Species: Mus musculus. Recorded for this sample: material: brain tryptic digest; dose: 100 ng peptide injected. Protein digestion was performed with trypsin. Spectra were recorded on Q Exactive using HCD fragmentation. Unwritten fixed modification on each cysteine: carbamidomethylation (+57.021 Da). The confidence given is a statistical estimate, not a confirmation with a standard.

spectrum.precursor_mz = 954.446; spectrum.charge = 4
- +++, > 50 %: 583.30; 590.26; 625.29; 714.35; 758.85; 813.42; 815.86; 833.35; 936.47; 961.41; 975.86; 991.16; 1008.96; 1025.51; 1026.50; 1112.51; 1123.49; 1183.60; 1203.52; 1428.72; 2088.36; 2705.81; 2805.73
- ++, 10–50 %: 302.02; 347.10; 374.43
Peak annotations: {"590.26": "y5", "833.35": "y7", "961.41": "y8", "815.86": "y14^2", "1008.96": "y17^2", "714.35": "b6", "813.42": "b7", "1025.51": "b9", "1183.60": "b11"}
Best hit: IMRPTDVPDTGLLCDLLWSDPDKDVQGWGENDR at M+1
P(correct): 55%
Neutral mass: 3813.755 Da (M+1 peak)